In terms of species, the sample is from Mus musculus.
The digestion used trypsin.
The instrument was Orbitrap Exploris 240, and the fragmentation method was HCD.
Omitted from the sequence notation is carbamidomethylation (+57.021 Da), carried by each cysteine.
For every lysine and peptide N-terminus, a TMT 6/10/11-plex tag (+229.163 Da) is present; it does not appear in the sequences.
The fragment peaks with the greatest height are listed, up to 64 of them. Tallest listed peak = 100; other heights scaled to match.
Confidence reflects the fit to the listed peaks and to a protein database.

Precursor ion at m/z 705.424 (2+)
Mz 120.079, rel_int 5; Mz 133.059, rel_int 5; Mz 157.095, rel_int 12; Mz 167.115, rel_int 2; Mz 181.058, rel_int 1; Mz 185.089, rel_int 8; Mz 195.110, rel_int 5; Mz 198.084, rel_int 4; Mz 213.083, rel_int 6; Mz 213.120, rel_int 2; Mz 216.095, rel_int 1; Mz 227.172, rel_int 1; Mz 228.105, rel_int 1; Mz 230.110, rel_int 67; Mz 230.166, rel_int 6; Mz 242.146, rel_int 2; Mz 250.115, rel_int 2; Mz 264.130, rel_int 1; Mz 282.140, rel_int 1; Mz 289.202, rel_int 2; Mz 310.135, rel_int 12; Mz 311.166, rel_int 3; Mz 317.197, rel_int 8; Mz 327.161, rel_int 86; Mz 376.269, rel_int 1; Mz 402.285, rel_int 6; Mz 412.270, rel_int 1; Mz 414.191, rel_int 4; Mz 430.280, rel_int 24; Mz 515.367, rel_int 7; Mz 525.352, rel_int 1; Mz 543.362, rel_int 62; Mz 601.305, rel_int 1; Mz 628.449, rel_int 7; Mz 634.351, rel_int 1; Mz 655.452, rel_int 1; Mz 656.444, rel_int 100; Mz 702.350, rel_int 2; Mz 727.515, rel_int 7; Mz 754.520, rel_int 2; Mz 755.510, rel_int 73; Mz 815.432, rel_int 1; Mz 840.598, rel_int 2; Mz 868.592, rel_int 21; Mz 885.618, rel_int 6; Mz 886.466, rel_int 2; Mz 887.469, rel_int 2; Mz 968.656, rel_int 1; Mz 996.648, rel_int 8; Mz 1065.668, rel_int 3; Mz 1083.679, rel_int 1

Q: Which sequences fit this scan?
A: SLLLVLQSPPN
Probability correct: 99%

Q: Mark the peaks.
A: {"y1": 133.059, "y2": 230.110, "y3": 327.161, "y4": 414.191, "b1": 317.197, "b2": 430.280, "b3": 543.362, "b4": 656.444, "b5": 755.510, "b6": 868.592, "b7": 996.648, "b8": 1083.679, "y2-NH3": 213.083, "y3-NH3": 310.135, "b2-H2O": 412.270, "b3-H2O": 525.352, "b8-H2O": 1065.668, "a1": 289.202, "a2": 402.285, "a3": 515.367, "a4": 628.449, "a5": 727.515, "a6": 840.598, "a7": 968.656, "internal-SP-CO": 157.095, "internal-PP-CO": 167.115, "internal-SP": 185.089, "internal-PP": 195.110, "internal-QS-H2O": 198.084, "internal-QS": 216.095, "internal-LL": 227.172, "internal-LQ": 242.146, "internal-SPP-H2O": 264.130, "internal-SPP": 282.140, "whole tag": 230.166}
Probable co-eluting peptide: QGADTLAFMSLLEEK, charge 3, m/z 704.38; its peaks: y1 376.269, b4 601.305, y3 634.351, b5 702.350, b6 815.432, b7 886.466